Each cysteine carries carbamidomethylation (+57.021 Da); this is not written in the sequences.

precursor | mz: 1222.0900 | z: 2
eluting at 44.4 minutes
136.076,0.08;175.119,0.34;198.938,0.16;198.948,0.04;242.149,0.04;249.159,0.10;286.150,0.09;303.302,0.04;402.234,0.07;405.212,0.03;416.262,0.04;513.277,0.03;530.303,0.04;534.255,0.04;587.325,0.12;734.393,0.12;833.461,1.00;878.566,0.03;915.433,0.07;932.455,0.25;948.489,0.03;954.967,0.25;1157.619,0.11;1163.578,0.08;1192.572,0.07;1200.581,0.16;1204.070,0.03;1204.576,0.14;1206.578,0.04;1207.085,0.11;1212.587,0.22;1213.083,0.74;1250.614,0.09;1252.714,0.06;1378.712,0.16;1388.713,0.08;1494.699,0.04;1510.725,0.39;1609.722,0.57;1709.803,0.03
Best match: YLQEQNRPYSSQDVFGNLQR isolated at M+1 (confidence 90%)
Formula: C106H160N32O35 | Monoisotopic mass: 2441.1724 Da | Bond coverage: 12 of 19 | From protein: Homologous-pairing protein 2 homolog (PSMC3IP, Q9P2W1) | Protein positions: 19-38 | Measured neutral mass: 2442.165 Da (M+1 peak) | Order not fixed by the main ion series: Y1-Q3, Q5-R7, P8-Y9, S11-Q12, L18-Q19
Ions assigned:
- y1, 175.119
- y3, 416.262
- y4, 530.303
- y5, 587.325
- y6, 734.393
- y7, 833.461
- y8, 948.489
- y10, 1163.578
- y11, 1250.614
- y13, 1510.725
- y16^2+, 954.967
- b3, 405.212
- b4, 534.255
- b7, 932.455
- b9, 1192.572
- b12, 1494.699
- b13, 1609.722
- y2-17, 286.150
- y4-17, 513.277
- b7-17, 915.433
- a2, 249.159
- parent-18^2+, 1212.587
- parent-17^2+, 1213.083
- internal LQ, 242.149
- imm Y, 136.076

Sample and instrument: Species sampled: Homo sapiens. Conditions of this sample: strain: HEK293; material: cells; extract: total proteome; method: SILAC labelling; fraction: 13. The peptides result from digestion with trypsin. Fragment ions were generated by HCD.